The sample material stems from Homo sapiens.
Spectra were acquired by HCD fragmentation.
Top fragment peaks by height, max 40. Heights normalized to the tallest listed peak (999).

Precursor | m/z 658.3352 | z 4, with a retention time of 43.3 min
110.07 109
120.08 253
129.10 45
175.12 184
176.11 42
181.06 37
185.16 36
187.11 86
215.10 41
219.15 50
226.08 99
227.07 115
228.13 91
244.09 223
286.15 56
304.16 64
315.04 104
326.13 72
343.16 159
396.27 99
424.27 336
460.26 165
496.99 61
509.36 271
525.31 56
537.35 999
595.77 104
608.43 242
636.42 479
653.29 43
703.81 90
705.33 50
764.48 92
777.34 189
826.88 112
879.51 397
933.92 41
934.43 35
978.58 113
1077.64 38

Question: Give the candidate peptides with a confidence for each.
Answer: RGPLLVQDVVFTDEMAHFDRER (99%)

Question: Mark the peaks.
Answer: 110.07 [imm. H] | 120.08 [imm. F] | 175.12 [y_1] | 187.11 [int. DV-CO] | 215.10 [int. DV] | 228.13 [int. VQ] | 244.09 [int. QD] | 286.15 [y_2-H2O] | 304.16 [y_2] | 343.16 [int. VQD] | 396.27 [a_4] | 424.27 [b_4] | 460.26 [y_3] | 509.36 [a_5] | 537.35 [b_5] | 595.77 [y_9(2+)] | 608.43 [a_6] | 636.42 [b_6] | 653.29 [y_10(2+)] | 703.81 [y_11(2+)] | 705.33 [y_5-NH3] | 764.48 [b_7] | 777.34 [y_12(2+)] | 826.88 [y_13(2+)] | 879.51 [b_8] | 933.92 [y_15(2+)] | 978.58 [b_9] | 1077.64 [b_10]

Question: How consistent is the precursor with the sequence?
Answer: Theory gives m/z 658.3341; the error is then +1.7 ppm.

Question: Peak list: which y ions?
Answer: y1, y2, y3, y9, y10, y11, y12, y13 and y15.